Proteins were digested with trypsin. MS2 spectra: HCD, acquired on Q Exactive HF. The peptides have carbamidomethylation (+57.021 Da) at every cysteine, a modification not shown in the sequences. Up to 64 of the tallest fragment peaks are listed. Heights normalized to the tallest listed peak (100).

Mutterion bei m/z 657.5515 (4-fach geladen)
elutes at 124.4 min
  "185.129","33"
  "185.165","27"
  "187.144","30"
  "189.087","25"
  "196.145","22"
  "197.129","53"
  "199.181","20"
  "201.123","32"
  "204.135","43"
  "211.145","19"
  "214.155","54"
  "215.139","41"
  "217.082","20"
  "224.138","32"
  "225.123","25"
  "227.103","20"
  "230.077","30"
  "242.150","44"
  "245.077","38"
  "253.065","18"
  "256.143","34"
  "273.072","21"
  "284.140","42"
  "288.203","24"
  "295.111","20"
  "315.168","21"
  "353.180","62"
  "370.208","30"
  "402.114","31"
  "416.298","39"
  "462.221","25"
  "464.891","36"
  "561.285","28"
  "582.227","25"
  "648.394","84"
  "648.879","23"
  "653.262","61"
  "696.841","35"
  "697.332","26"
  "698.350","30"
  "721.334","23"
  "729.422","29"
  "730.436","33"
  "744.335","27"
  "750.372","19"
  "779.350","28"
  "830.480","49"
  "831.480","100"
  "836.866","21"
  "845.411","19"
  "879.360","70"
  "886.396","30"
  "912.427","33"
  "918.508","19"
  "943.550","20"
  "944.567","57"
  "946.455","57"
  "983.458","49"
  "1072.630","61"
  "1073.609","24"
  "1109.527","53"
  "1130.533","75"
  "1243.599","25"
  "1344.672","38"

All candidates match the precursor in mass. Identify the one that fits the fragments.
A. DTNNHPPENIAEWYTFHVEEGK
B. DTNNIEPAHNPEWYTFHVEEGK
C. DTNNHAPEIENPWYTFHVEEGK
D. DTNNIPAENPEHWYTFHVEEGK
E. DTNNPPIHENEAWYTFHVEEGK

C, i.e. DTNNHAPEIENPWYTFHVEEGK.

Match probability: 0.99
Peak annotations: 189.087 a2, 204.135 y2, 217.082 b2, 315.168 y3-H2O, 462.221 y4, 464.891 y11+++, 561.285 y5, 582.227 b5, 653.262 b6, 696.841 y11++, 698.350 y6, 845.411 y7, 879.360 b8, 946.455 y8, 1109.527 y9